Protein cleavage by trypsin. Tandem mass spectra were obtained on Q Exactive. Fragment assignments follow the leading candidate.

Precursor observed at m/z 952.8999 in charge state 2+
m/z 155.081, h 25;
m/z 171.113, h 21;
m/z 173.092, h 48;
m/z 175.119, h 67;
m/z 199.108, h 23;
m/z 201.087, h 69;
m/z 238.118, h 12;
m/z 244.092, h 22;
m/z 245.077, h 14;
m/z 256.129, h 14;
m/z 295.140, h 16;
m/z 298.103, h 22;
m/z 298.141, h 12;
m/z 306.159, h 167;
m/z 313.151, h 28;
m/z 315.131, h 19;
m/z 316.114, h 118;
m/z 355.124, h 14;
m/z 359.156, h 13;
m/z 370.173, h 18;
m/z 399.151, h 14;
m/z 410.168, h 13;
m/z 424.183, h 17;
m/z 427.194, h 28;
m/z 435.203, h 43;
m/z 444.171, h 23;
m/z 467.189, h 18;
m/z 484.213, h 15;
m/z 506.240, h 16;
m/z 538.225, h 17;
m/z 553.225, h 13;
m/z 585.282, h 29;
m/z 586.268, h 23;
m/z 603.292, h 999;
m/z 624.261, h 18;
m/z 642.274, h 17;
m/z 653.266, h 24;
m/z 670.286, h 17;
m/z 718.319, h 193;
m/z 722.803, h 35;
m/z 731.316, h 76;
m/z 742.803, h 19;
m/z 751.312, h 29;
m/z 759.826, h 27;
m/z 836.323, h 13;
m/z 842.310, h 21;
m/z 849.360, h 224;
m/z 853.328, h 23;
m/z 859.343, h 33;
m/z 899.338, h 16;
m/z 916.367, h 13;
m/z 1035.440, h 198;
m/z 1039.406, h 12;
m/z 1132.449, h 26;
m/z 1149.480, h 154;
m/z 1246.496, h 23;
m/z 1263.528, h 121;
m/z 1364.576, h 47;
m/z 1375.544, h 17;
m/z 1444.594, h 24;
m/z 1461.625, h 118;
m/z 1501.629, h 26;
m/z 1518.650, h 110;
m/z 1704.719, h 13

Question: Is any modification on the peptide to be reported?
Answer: None to report.

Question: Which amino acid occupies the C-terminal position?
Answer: Arginine, R.

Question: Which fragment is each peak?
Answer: y1 = 175.119, y2 = 306.159, y3 = 435.203, y4 = 506.240, y5 = 603.292, y6 = 718.319, y7 = 849.360, y8 = 1035.440, y9 = 1149.480, y10 = 1263.528, y11 = 1364.576, y12 = 1461.625, y12²⁺ = 731.316, y13 = 1518.650, y13²⁺ = 759.826, y15 = 1704.719, b2 = 201.087, b3 = 316.114, b5 = 444.171, b7 = 642.274, y5-H2O = 585.282, y5-NH3 = 586.268, y9-NH3 = 1132.449, y10-NH3 = 1246.496, y12-NH3 = 1444.594, y12-NH3²⁺ = 722.803, y13-NH3 = 1501.629, y13-NH3²⁺ = 751.312, b3-H2O = 298.103, b7-H2O = 624.261, b9-NH3 = 853.328, b10-NH3 = 1039.406, a2 = 173.092, internal-GP = 155.081, internal-PT-CO = 171.113, internal-PT = 199.108, internal-GPT-H2O = 238.118, internal-DAG = 244.092, internal-ED = 245.077, internal-GPT = 256.129, internal-PTN-H2O = 295.140, internal-PAE = 298.141, internal-PTN = 313.151, internal-GPTN = 370.173, internal-PTNN = 427.194

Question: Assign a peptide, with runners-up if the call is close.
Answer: AEDAGPTNNWMDPAEMR 99%

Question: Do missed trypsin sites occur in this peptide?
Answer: None.

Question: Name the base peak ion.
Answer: Peak m/z 603.292 -> y5: the last 5 residues (PAEMR), charge 1+.

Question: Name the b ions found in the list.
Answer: b2, b3, b5 and b7.